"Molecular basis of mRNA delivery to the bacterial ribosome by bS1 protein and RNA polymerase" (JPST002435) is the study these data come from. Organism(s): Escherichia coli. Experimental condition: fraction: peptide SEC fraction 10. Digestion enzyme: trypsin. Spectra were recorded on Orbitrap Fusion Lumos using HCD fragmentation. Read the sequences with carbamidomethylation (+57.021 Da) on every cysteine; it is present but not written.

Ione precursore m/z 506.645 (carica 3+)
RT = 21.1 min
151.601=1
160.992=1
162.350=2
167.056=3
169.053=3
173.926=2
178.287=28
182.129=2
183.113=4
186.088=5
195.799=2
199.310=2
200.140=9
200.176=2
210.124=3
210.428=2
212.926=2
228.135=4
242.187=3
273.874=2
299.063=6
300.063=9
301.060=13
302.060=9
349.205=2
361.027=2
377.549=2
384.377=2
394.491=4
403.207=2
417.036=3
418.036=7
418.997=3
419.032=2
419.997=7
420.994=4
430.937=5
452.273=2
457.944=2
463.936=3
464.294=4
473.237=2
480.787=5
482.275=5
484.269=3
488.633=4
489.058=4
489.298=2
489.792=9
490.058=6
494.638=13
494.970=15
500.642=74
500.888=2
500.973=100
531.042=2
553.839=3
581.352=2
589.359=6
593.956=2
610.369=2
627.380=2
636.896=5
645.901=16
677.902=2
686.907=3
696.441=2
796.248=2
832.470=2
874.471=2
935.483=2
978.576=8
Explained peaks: 200.14 -> a2 | 210.12 -> b2-H2O | 228.14 -> b2 | 242.19 -> internal-IK | 430.94 -> y12+++ | 480.79 -> y9-H2O++ | 482.28 -> y4 | 489.79 -> y9++ | 500.64 -> precursor-H2O+++ | 500.97 -> precursor-NH3+++ | 553.84 -> y10++ | 589.36 -> y11++ | 610.37 -> y5 | 627.38 -> b12-NH3++ | 636.90 -> y12-H2O++ | 645.90 -> y12++ | 677.90 -> b13-NH3++ | 978.58 -> y9
Putative peptide: QVLAKPGTIKPHTK [80%] / another sequence or form [20%]
Measured neutral mass: 1516.913 Da